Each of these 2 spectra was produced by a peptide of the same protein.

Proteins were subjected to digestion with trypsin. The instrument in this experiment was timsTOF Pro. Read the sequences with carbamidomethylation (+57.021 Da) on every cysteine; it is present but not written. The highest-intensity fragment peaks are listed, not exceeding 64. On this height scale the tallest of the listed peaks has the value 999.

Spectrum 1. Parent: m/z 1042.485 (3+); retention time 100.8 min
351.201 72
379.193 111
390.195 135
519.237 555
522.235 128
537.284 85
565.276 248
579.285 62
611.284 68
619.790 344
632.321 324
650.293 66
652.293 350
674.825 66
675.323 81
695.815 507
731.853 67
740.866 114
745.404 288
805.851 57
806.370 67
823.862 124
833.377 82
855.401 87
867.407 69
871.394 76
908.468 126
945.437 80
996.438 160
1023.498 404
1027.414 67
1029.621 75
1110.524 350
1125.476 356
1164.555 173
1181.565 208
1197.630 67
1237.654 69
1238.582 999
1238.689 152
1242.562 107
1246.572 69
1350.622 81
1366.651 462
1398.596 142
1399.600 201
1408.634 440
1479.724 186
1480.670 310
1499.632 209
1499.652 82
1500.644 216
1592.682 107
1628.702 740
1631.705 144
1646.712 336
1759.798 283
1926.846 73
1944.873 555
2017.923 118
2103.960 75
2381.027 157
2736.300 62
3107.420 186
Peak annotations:
390.195 y(3)
519.237 y(4)
632.321 y(5)
745.404 y(6)
908.468 y(7)
1023.498 y(8)
1110.524 y(9)
1181.565 y(10)
619.790 y(11)^2+
1366.651 y(12)
1479.724 y(13)
833.377 b(7)
996.438 b(8)
1125.476 b(9)
1238.582 b(10)
1398.596 b(11)
1499.652 b(12)
1646.712 b(13)
1759.798 b(14)
1944.873 b(16)
2381.027 b(20)
611.284 y(11)-NH3^2+
674.825 y(12)-H2O^2+
731.853 y(13)-NH3^2+
379.193 b(4)-H2O
565.276 b(5)-H2O
1628.702 b(13)-H2O
1926.846 b(16)-H2O
522.235 int ICTF
675.323 y(12)-H2O^2+ isotope
1399.600 b(11) isotope
Proposed peptides:
  EPGIWSYYEICTFLQGASDYLIEDQK	0.99

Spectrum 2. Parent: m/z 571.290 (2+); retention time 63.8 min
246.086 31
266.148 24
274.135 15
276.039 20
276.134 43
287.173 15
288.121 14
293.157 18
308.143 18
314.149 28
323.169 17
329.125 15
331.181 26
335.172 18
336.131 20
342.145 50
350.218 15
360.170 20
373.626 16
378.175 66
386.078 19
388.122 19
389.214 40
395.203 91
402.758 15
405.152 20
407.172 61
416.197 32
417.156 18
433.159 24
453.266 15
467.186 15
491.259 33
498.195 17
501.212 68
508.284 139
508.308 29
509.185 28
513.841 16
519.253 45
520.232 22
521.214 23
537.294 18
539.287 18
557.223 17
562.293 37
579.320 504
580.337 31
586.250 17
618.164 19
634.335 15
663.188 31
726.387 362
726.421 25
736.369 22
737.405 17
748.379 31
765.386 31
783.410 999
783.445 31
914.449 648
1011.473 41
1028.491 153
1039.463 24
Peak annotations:
395.203 y(3)
508.284 y(4)
579.320 y(5)
726.387 y(6)
783.410 y(7)
914.449 y(8)
1028.491 y(9)
416.197 b(4)
378.175 y(3)-NH3
491.259 y(4)-NH3
1011.473 y(9)-NH3
342.145 b(3)-NH3
331.181 a(3)
276.134 int GFA
389.214 int GFAI
407.172 int MGFA
Proposed peptides:
  LNMGFAIYGR	0.99

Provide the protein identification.
chitinase (LOC116043514, A0A8D0AGS5, Sander lucioperca).

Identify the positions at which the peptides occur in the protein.
LNMGFAIYGR (260-269), EPGIWSYYEICTFLQGASDYLIEDQK (296-321).

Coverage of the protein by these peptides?
Of the 529 residues in the protein, the peptides cover 36, or 7%.